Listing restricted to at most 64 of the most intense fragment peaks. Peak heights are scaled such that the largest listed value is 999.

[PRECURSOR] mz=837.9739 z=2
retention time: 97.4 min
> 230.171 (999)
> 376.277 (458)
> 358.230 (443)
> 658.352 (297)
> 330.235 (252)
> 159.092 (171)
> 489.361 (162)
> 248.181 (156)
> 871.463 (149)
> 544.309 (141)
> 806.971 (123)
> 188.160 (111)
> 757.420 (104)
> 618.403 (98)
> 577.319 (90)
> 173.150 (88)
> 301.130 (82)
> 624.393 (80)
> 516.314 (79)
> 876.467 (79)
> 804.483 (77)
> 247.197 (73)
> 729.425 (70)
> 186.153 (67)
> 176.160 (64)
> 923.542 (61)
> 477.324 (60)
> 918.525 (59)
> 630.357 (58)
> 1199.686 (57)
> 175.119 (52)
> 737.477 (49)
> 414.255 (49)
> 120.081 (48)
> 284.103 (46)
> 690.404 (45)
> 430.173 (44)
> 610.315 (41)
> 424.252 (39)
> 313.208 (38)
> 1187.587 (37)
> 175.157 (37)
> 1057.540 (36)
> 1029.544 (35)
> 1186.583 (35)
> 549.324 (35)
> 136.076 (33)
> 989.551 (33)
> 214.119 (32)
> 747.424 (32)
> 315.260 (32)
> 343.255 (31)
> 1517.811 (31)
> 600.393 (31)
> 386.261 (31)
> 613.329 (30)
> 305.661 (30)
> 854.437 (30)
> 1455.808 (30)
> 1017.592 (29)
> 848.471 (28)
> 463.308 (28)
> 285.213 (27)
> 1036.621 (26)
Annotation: y1 (376.277); y2 (489.361); y3 (618.403); y4 (804.483); y5 (918.525); y6 (1017.592); b1 (358.230); b2 (544.309); b3 (658.352); b4 (757.420); b5 (871.463); b6 (1057.540); b7 (1186.583); y3-18 (600.393); b5-17 (854.437); a1 (330.235); a2 (516.314); a3 (630.357); a4 (729.425); a6 (1029.544); internal NV (214.119); internal WN (301.130); internal NWE (430.173); imm. W (159.092); whole tag (230.171); b7 13C (1187.587)
Hits:
* [TMT6plex]-QWNVNWEIK[TMT6plex] (secure, 99%)
PTMs: a TMT 6/10/11-plex tag on the N-terminus and a TMT 6/10/11-plex tag on K9 | Chemical formula: C73[13C]8H121N17[15N]2O19 | Calculated mass: 1673.9295 Da | Cleavages seen: 8 of 8 | Source protein: Fermitin family homolog 2 (Fermt2, Q8CIB5) | Species: Mus musculus
Likely co-fragmented peptide: [TMT6plex]-M[Oxidation]TYIGEIFTK[TMT6plex] (2+), giving y2 (477.324); y3 (624.393); y4 (737.477); y6 (923.542); y7 (1036.621); y8 (1199.686)

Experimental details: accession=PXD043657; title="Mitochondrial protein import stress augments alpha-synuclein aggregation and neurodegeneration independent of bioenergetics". The biological material was derived from Mus musculus. Triton X-100 insoluble spinal cord fraction, EasyPep trypsin/Lys-C digestion, TMT labelling, pooled, high-pH reversed-phase fractionation into 8 fractions, 135 min nanoLC gradient, Orbitrap Fusion Lumos, MS2 at 50k resolution. Sample conditions: material: spinal cord, Triton X-100 insoluble fraction; extract: 0.5% Triton X-100 insoluble fraction. The peptides come from proteins digested with trypsin. Instrument | Orbitrap Fusion Lumos.